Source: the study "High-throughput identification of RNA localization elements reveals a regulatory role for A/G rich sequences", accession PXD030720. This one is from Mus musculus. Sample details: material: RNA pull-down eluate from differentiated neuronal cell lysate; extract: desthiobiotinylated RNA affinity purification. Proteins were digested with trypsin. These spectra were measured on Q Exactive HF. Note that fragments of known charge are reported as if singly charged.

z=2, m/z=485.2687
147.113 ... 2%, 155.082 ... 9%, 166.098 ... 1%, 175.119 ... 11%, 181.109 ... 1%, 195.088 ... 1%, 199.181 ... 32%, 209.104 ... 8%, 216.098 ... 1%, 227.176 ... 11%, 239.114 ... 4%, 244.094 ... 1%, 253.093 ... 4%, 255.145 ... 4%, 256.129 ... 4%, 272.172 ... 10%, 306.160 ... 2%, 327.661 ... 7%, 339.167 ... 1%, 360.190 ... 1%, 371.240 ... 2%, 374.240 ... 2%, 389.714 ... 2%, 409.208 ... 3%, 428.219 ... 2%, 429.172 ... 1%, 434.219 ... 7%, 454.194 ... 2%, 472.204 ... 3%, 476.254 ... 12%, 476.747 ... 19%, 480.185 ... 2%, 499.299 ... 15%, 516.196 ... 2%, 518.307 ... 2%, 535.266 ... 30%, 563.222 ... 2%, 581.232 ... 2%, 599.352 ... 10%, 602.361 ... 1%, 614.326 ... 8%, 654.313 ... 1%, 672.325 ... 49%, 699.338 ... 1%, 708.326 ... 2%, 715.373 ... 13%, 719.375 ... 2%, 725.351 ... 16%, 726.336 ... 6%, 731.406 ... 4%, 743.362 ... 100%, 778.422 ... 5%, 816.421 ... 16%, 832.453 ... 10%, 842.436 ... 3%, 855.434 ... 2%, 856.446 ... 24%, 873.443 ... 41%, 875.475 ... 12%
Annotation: 175.119 = y1 | 306.160 = y2 | 434.219 = y3 | 535.266 = y4 | 672.325 = y5 | 743.362 = y6 | 856.446 = y7 | 227.176 = b2 | 654.313 = y5-H2O | 327.661 = y5-H2O²⁺ | 725.351 = y6-H2O | 726.336 = y6-NH3 | 518.307 = b5-H2O | 199.181 = a2 | 181.109 = internal-AH-CO | 209.104 = internal-AH | 239.114 = internal-HT
Proposed peptide: IIAHTQMR
Confidence: 0.99
Formula: C41H72N14O11S; Monoisotopic mass: 968.5226 Da; Precursor error: +0.3 ppm; Explained intensity: 56%; Bonds covered: 7 of 7; Species: Mus musculus; Precursor neutral mass: 968.523 Da; Order not shown by the fragments: none